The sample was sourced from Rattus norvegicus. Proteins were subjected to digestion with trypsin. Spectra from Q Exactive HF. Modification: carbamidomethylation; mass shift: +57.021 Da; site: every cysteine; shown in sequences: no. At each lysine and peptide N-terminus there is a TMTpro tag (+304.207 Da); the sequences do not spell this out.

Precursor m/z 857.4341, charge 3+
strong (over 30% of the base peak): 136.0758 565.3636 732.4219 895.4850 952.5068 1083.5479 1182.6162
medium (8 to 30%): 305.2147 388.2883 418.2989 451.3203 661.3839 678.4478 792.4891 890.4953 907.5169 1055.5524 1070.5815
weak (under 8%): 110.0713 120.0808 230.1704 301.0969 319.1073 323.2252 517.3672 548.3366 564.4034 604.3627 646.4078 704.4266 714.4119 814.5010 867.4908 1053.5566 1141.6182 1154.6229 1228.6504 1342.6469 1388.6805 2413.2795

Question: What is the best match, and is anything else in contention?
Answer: IGEGAYGMVCSAYDNLNK
Estimated confidence: 0.99

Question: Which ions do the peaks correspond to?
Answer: b7 = 952.5068, b8 = 1083.5479, b5 = 732.4219, y2 = 565.3636, b9 = 1182.6162, b6 = 895.4850, imm(Y) = 136.0758, y1 = 451.3203, y5 = 907.5169, y5-NH3 = 890.4953, y6 = 1070.5815, b1 = 418.2989, y4 = 792.4891, y3 = 678.4478, b4 = 661.3839, a8 = 1055.5524, tag ion = 305.2147, CSA-H2O internal = 301.0969, b3 = 604.3627, b10 = 1342.6469, y8 = 1228.6504, b5-H2O = 714.4119, CSA internal = 319.1073, y2-NH3 = 548.3366, y9 = 1388.6805, a9 = 1154.6229, y7 = 1141.6182, y6-NH3 = 1053.5566, a5 = 704.4266, a6 = 867.4908